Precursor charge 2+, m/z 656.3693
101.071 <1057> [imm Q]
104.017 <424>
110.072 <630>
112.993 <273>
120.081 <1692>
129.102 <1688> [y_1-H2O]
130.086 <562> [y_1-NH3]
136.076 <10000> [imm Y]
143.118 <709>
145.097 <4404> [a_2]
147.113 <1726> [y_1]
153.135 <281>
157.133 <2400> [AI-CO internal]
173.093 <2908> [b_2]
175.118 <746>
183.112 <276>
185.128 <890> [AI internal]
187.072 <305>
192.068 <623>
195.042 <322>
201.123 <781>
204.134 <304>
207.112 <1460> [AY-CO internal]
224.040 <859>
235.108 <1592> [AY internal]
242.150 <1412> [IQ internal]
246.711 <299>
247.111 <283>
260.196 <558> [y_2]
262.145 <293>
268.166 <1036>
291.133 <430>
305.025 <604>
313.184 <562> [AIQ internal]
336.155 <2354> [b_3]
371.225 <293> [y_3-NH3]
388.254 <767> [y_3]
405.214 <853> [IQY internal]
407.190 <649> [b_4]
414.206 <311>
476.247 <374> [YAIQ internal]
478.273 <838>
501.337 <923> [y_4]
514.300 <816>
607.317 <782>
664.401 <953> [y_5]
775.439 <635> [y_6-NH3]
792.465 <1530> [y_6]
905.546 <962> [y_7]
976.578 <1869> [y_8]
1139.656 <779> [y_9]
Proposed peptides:
- TAYAIQYLQLK, 0.99
Mods: none
Chemical formula: C62H98N14O17
Monoisotopic mass: 1310.7234 Da
Precursor error: +0.5 ppm
Bond coverage: 9 of 10
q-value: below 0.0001
Source protein: ADP-ribose pyrophosphatase (nudF, P54570)
Location: 168-178
Species: Bacillus subtilis

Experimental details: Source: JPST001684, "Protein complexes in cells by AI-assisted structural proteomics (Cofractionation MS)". The specimen is from Bacillus subtilis subsp. subtilis str. 168. The sample: strain: 168. Enzymatic digestion was performed using trypsin. Spectra from Q Exactive.